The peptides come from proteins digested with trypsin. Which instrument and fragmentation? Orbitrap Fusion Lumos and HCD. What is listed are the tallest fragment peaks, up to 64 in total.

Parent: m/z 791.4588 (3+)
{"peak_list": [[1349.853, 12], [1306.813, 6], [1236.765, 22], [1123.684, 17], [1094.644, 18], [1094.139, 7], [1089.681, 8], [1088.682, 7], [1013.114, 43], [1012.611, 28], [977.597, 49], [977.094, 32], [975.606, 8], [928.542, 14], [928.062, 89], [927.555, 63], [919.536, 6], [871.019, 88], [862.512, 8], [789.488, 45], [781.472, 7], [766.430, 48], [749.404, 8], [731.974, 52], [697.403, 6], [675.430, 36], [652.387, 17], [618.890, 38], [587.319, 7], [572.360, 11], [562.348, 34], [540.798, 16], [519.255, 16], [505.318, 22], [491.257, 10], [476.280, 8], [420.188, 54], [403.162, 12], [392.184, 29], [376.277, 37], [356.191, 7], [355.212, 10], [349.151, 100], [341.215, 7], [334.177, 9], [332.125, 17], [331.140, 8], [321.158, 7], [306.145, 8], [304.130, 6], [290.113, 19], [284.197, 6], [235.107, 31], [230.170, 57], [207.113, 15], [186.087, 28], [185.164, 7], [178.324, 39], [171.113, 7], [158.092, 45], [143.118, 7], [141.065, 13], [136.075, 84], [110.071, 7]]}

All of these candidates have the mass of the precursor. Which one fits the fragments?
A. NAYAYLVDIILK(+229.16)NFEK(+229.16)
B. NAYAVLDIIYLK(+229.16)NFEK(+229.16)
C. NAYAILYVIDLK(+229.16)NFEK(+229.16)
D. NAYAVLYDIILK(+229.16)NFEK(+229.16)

D, that is, NAYAVLYDIILK(+229.16)NFEK(+229.16). b and y ions with a match: 18 for A, 17 for B, 14 for C and 21 for D.

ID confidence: 99%
Fragment annotation: y1 +K(+229.16) (376.277); y2 +E (505.318); y3 +F (652.387); y4 +N (766.430); y5 +K(+229.16) (1123.684); y5^2 (562.348); y6 +L (1236.765); y6^2 (618.890); y7 +I (1349.853); y7^2 (675.430); y8^2 +I (731.974); y9^2 +D (789.488); y10^2 +Y (871.019); y11^2 +L (927.555); y12^2 +V (977.094); y13^2 +A (1012.611); y14^2 +Y (1094.139); b2 +NA (186.087); b3 +Y (349.151); b4 +A (420.188); b5 +V (519.255); y4-NH3 (749.404); y10-NH3^2 (862.512); b3-H2O (331.140); b3-NH3 (332.125); b4-NH3 (403.162); a2 (158.092); a3 (321.158); int. AV-CO (143.118); int. AV (171.113); int. AY-CO (207.113); int. AY (235.107); int. AVL (284.197); int. AYA (306.145); int. YAV (334.177); int. LYD (392.184); Y immonium (136.075); tag ion (230.170); y11^2+i (928.062); y12^2+i (977.597); y13^2+i (1013.114); y14^2+i (1094.644)